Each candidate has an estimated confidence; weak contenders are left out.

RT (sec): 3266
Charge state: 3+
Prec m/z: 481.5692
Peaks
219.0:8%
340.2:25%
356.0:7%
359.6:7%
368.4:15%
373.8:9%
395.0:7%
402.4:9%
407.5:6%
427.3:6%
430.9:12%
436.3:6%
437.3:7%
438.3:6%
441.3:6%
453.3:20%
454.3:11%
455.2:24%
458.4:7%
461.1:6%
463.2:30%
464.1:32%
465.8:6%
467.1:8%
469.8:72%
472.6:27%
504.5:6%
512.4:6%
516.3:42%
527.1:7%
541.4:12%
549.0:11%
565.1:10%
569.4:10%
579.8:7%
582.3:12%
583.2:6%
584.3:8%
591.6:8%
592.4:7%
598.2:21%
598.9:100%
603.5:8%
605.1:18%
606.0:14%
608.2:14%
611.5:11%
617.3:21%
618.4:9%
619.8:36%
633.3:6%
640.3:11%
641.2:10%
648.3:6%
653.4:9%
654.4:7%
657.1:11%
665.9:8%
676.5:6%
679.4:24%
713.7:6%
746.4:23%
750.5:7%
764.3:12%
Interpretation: GFTTEDIYNNLR
Posterior probability: 99%
Molecular formula: C63H95N17O22
Calculated monoisotopic mass: 1441.6838 Da
Backbone bonds with an ion: 4 of 11
Precursor neutral mass: 1441.686 Da
Order not shown by the fragments: G1-F2, T3-I7, N10-R12
Explained peaks: 402.4 y3, 464.1 b8^2, 516.3 y4, 569.4 y9^2 or b10-H2O^2, 619.8 y10^2, 679.4 y5, 764.3 b7

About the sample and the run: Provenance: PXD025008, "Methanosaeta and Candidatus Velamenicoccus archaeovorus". Experimental condition: run type: fraction series; organism: Methanosaeta and Candidatus Velamenicoccus archaeovorus (enrichment culture); material: cells; medium: methanogenic medium with limonene as carbon source; fraction: gel slice 10. The proteins had been digested by trypsin. The spectra come from LTQ Orbitrap Velos, and fragmentation was by CID. Expect fragment mass errors of up to 0.5 m/z.